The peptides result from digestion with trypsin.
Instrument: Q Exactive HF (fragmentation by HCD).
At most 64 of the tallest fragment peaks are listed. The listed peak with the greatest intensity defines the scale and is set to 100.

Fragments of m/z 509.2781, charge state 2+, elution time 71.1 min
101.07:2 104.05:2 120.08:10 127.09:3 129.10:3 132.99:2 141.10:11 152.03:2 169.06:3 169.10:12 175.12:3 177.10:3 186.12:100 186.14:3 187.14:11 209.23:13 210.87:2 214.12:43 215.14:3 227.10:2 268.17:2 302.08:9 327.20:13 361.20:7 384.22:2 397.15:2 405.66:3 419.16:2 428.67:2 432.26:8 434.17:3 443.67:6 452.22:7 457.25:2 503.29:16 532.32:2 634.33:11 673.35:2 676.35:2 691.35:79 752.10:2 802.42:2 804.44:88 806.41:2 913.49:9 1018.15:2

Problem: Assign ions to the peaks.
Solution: 175.12 y1; 432.26 y4; 503.29 y5; 634.33 y6; 691.35 y7; 804.44 y8; 214.12 b2; 327.20 b3; 384.22 b4; 186.12 a2; 104.05 Imm-M

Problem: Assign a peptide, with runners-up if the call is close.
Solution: NVLGMASIGR, very strong, 99%

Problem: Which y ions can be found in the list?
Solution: y1, y4, y5, y6, y7 and y8.

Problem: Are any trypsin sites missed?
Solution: Zero.

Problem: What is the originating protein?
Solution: Riboflavin biosynthesis protein (BSQ49_06670, A0A3Q8CYM8, Liquorilactobacillus hordei), residues 238 to 247.

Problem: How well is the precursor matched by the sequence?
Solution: Expected m/z 509.2791; deviation -2.0 ppm.